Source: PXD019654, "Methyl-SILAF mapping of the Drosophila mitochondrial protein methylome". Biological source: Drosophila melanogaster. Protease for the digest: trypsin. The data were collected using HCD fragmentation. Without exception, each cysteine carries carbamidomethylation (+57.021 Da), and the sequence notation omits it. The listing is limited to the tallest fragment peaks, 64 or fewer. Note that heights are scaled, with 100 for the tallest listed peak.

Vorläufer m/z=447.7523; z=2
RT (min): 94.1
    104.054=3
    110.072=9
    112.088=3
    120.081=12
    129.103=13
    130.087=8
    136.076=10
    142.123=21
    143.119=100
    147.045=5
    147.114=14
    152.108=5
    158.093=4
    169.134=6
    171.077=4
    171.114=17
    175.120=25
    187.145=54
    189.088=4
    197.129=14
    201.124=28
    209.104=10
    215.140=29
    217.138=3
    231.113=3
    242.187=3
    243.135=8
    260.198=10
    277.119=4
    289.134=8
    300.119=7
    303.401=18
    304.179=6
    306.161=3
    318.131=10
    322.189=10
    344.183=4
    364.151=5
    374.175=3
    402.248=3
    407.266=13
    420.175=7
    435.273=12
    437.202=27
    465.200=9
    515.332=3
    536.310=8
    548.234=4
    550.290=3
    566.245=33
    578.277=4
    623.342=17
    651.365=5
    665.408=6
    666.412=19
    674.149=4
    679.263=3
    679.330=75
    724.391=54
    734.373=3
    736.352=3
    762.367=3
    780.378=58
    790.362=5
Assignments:
147.11: y1 +K
260.20: y2 +L
407.27: y3 +F
536.31: y4 +E
623.34: y5 +S
724.39: y6 +T
171.11: b2 +GI
129.10: y1-H2O
130.09: y1-NH3
242.19: y2-H2O
143.12: a2
300.12: internal TSE-H2O
318.13: internal TSE
364.15: internal SEF
465.20: internal TSEF
120.08: Imm-F
Interpretation: GITSEFLK - near certain, 99%
Theoretical neutral mass: 893.4858 Da | Intensity explained: 34% | Bonds covered: 6 of 7 | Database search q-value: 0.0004 | Observed mass: 893.490 Da | Residues the ladder does not order: G1-I2